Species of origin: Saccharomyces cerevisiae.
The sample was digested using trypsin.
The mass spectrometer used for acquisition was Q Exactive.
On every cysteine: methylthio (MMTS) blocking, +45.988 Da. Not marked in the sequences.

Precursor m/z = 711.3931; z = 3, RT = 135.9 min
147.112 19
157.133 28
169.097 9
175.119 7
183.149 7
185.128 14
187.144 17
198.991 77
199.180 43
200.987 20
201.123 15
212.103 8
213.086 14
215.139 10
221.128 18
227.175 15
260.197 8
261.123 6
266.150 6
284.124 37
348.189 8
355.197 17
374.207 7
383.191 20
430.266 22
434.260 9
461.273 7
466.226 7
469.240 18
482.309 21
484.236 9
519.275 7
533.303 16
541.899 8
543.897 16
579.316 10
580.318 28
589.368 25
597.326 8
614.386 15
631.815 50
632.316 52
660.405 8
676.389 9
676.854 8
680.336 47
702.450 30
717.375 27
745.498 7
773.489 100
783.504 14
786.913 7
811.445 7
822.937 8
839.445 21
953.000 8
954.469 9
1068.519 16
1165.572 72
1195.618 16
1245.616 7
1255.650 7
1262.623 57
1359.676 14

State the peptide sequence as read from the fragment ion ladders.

The 3+ precursor ion, m/z 711.3931, has neutral mass 2131.157 Da.

y ladder, starting at 19.018 for water plus a proton, read from the C-terminus:
y1 147.112: +128.094 = K
y2 260.197: +113.085 = L/I
y4 434.260: +174.063 = perhaps S + S
y6 676.389: +242.129 = perhaps E + L/I, or K + N (order unknown)
y7 839.445: +163.056 = Y
y8 954.469: +115.024 = D
y9 1068.519: +114.050 = N
y10 1165.572: +97.053 = P
y11 1262.623: +97.051 = P
y12 1359.676: +97.053 = P
From the final y ion to the whole peptide (MH+): 772.49 = a gap of unknown composition

b ladder, starting at 1.007 for a proton, read from the N-terminus:
b? 589.368: +588.361 = a gap of unknown composition
b? 702.450: +113.082 = L/I
b? 773.489: +71.039 = A

What the steps support is [gap 588.361]LAPPPNDY[gap 242.129][gap 174.063]LK; they leave the rest open. L is written for L/I.

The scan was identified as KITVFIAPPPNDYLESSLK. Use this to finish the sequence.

588.361 = KITVF (calculated 588.364)
242.129 = LE (calculated 242.127)
174.063 = SS (calculated 174.064)
The whole peptide comes to 2131.157 Da, against 2131.157 measured.

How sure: 99%
Peaks accounted for: {"y1+": 147.112, "y2+": 260.197, "y4+": 434.260, "y6+": 676.389, "y7+": 839.445, "y8+": 954.469, "y9+": 1068.519, "y10+": 1165.572, "y11+": 1262.623, "y11++": 631.815, "y12+": 1359.676, "y12++": 680.336, "b5+": 589.368, "b6+": 702.450, "b7+": 773.489, "a7+": 745.498, "internal APP": 266.150, "internal TVF": 348.189, "internal ITVF": 461.273, "y11++ 13C": 632.316}